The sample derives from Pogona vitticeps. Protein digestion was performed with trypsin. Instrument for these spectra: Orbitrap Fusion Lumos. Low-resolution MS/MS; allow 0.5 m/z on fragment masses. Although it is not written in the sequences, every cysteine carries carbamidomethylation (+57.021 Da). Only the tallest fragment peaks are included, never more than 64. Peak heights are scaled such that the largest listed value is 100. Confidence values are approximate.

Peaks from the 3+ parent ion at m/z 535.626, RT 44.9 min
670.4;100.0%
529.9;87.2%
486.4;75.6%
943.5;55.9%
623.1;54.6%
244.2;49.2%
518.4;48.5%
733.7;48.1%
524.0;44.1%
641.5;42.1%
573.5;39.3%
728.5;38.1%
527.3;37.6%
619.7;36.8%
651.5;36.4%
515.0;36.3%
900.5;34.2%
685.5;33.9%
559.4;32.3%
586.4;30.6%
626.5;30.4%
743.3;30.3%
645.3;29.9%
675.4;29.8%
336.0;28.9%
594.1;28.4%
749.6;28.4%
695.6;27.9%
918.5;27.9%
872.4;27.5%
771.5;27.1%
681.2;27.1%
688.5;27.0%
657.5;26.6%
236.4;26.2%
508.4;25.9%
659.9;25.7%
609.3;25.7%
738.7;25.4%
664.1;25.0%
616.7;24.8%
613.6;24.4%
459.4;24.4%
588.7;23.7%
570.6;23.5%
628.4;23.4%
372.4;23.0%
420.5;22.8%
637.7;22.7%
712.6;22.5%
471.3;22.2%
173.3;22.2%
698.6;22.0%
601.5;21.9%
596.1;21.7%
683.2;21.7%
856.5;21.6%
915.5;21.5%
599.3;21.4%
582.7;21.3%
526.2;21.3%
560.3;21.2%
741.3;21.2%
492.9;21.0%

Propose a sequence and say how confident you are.
QSTFIKETPSPTLR, 0.99

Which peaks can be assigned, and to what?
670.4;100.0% [y6]
529.9;87.2% [precursor-H2O+++]
486.4;75.6% [y4]
943.5;55.9% [n/a]
623.1;54.6% [n/a]
244.2;49.2% [n/a]
518.4;48.5% [n/a]
733.7;48.1% [n/a]
524.0;44.1% [n/a]
641.5;42.1% [n/a]
573.5;39.3% [y5]
728.5;38.1% [n/a]
527.3;37.6% [n/a]
619.7;36.8% [n/a]
651.5;36.4% [n/a]
515.0;36.3% [y9++]
900.5;34.2% [y8]
685.5;33.9% [n/a]
559.4;32.3% [b5-H2O]
586.4;30.6% [n/a]
626.5;30.4% [n/a]
743.3;30.3% [n/a]
645.3;29.9% [y11++]
675.4;29.8% [n/a]
336.0;28.9% [y6++]
594.1;28.4% [n/a]
749.6;28.4% [n/a]
695.6;27.9% [y12++]
918.5;27.9% [n/a]
872.4;27.5% [n/a]
771.5;27.1% [y7]
681.2;27.1% [n/a]
688.5;27.0% [n/a]
657.5;26.6% [n/a]
236.4;26.2% [n/a]
508.4;25.9% [n/a]
659.9;25.7% [n/a]
609.3;25.7% [b11++]
738.7;25.4% [n/a]
664.1;25.0% [n/a]
616.7;24.8% [n/a]
613.6;24.4% [n/a]
459.4;24.4% [b8-H2O++]
588.7;23.7% [n/a]
570.6;23.5% [n/a]
628.4;23.4% [n/a]
372.4;23.0% [n/a]
420.5;22.8% [n/a]
637.7;22.7% [n/a]
712.6;22.5% [n/a]
471.3;22.2% [n/a]
173.3;22.2% [n/a]
698.6;22.0% [n/a]
601.5;21.9% [n/a]
596.1;21.7% [n/a]
683.2;21.7% [n/a]
856.5;21.6% [n/a]
915.5;21.5% [n/a]
599.3;21.4% [n/a]
582.7;21.3% [n/a]
526.2;21.3% [n/a]
560.3;21.2% [n/a]
741.3;21.2% [n/a]
492.9;21.0% [n/a]

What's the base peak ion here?
m/z 670.4 = y6; the last 6 residues (PSPTLR), charge 1+.

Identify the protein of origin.
Adenomatous polyposis coli protein (APC, A0A6J0SLG9), residues 2439 to 2452.